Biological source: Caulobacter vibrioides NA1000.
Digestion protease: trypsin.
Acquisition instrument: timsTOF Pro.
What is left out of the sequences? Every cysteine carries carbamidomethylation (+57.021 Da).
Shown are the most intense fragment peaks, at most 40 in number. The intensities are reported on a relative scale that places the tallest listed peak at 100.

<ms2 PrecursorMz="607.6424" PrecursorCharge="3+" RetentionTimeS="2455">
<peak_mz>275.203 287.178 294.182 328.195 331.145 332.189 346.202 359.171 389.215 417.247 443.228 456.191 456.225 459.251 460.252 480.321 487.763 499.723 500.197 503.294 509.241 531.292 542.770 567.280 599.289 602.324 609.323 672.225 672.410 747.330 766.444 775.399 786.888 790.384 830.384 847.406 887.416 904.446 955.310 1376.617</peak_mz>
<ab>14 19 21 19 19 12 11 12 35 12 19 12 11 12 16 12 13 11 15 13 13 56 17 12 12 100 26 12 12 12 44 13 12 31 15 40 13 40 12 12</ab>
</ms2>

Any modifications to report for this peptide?
Nope.

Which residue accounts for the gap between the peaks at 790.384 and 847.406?
Delta = 57.022; match: glycine (G) (residue mass 57.021).

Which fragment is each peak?
y6 at 602.32; y5 at 531.29; y9 at 847.41; y10 at 904.45; AFIG internal at 389.22; y8 at 790.38; y3-H2O at 328.20; GMAA internal at 331.15; y4-NH3 at 443.23; y4 at 460.25; y9-NH3 at 830.38; y10-NH3 at 887.42; y15 at 1376.62; b7 at 672.41; y3 at 346.20

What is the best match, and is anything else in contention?
IAFIGLGNMGGGMAANQAK
Reliability: confident
Could also be: none